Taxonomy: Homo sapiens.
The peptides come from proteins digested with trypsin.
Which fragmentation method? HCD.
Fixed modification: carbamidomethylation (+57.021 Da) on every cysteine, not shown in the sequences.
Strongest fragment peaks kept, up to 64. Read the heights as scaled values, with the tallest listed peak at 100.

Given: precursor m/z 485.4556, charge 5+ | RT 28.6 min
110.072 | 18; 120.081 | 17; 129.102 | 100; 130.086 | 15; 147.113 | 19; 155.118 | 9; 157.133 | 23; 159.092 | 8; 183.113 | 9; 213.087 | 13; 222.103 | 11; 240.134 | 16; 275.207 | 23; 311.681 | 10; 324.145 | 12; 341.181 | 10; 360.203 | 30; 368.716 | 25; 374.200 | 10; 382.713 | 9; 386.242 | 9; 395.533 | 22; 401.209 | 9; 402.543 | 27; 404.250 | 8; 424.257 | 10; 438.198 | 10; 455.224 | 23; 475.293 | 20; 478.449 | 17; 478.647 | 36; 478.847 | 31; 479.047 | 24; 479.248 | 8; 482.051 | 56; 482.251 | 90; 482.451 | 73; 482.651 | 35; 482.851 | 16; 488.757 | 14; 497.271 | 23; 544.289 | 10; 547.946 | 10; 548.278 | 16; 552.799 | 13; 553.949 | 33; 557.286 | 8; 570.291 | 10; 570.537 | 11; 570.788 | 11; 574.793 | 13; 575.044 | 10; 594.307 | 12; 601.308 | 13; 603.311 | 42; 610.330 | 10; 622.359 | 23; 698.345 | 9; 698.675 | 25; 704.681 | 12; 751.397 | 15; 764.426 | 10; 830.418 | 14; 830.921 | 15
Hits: {"KALQWHPDKNPDNKEFAEKK": 0.99}
Modified residues: none
Calculated mass: 2422.2393 Da
Explained intensity: 64%
Bonds covered: 10 of 19
Protein's organism: Homo sapiens
Precursor neutral mass: 2422.242 Da
Stretches of unproven order: K1-H6, P7-D8, P11-D12, N13-K14, F16-A17
Matched peaks:
y1-H2O	129.102
prec-NH3^5 isotope	482.251
prec-NH3^5 2nd isotope	482.451
prec-NH3^5	482.051
y10++	603.311
prec-NH3^5 3rd isotope	482.651
y14+++	553.949
y10+++	402.543
y8++	497.271
internal PDKN	455.224
y2	275.207
y5	622.359
y1	147.113
H immonium	110.072
F immonium	120.081
y14++ isotope	830.921
y6	751.397
y1-NH3	130.086
b8++	488.757
y14++	830.418
b9++	552.799
b15+++	601.308
y10-H2O++	594.307
y5++	311.681
b6-NH3++	374.200
b6	764.426
b5-NH3	610.330
b9-NH3++	544.289
internal PDK	341.181
b4-NH3	424.257
b6++	382.713
b2-NH3	183.113
y3-H2O	386.242
y3	404.250
W immonium	159.092